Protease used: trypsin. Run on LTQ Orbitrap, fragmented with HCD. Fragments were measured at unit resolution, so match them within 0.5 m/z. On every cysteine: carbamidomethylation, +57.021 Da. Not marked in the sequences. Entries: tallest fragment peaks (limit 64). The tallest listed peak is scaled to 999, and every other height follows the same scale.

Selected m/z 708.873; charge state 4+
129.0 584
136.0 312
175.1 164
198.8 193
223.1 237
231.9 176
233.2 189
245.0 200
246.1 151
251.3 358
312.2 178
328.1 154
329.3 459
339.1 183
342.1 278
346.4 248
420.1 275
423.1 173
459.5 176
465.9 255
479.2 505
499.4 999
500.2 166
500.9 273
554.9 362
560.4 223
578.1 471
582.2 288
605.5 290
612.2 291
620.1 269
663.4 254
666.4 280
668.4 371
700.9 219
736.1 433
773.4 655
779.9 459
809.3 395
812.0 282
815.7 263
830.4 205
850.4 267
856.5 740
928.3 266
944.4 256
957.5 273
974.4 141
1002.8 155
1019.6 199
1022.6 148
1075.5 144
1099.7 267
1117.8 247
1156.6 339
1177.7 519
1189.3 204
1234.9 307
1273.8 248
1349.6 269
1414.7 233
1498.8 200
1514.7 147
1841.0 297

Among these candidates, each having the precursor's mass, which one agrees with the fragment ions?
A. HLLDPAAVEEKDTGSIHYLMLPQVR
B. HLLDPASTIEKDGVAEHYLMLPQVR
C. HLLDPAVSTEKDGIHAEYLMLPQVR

Answer: A, HLLDPAAVEEKDTGSIHYLMLPQVR. Matches (b and y ions) = 15 for A, 13 for B and 10 for C.

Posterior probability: 0.99
Marked peaks: 499.4: y4 | 856.5: y7 | 773.4: b15-H2O++ | 1177.7: y21++ | 479.2: b4 | 251.3: b2 | 1156.6: y9 | 136.0: Y immonium | 1234.9: y22++ | 612.2: y5 | 605.5: b17+++ | 928.3: b9-H2O | 815.7: y14++ | 944.4: y16++ | 223.1: a2 | 830.4: b16-NH3++ or b16-H2O++ | 1019.6: y8 | 233.2: b2-H2O | 175.1: y1 | 1514.7: y13 | 1075.5: b10